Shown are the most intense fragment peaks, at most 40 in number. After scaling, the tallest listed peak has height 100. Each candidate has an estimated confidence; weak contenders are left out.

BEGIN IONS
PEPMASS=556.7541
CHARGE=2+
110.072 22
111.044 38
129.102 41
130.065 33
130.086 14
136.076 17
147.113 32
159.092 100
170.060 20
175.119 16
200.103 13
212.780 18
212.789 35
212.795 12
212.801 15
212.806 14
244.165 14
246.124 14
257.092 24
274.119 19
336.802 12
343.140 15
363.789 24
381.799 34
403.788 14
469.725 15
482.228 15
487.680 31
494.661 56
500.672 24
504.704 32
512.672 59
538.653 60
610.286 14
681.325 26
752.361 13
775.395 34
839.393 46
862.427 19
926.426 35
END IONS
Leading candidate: WSSAAQSM[Oxidation]TK 99%
Mods: oxidation on M8
Elemental formula: C46H73N13O17S
Precursor mass error: -2.8 ppm
Bonds covered: 7 of 9
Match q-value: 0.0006
Protein: 5-methyltetrahydropteroyltriglutamate--homocysteine S-methyltransferase (LOC107791827, A0A1S3ZYM9)
Position in protein: 542-551
Termini: one end was not made by the enzyme
Residues whose order the peaks leave open: S7-T9
Peak labels: [(159.092, "imm. W"), (839.393, "y8+"), (129.102, "y1-H2O+"), (926.426, "y9+"), (775.395, "y8-CH4SO+"), (147.113, "y1+"), (681.325, "y6+"), (274.119, "b2+"), (862.427, "y9-CH4SO+"), (482.228, "y4+"), (343.140, "b3-H2O+"), (246.124, "a2+"), (130.086, "y1-NH3+"), (610.286, "y5+"), (752.361, "y7+")]

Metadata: The sample was prepared from Nicotiana benthamiana. Sample conditions: material: leaf; extract: streptavidin-enriched biotinylated proteins; treatment: biotin labelling; method: Q Exactive HF, top7; pooled peak list. Enzyme used for proteolysis: trypsin. Fragment peaks have been charge-reduced to 1+ wherever their charge could be determined.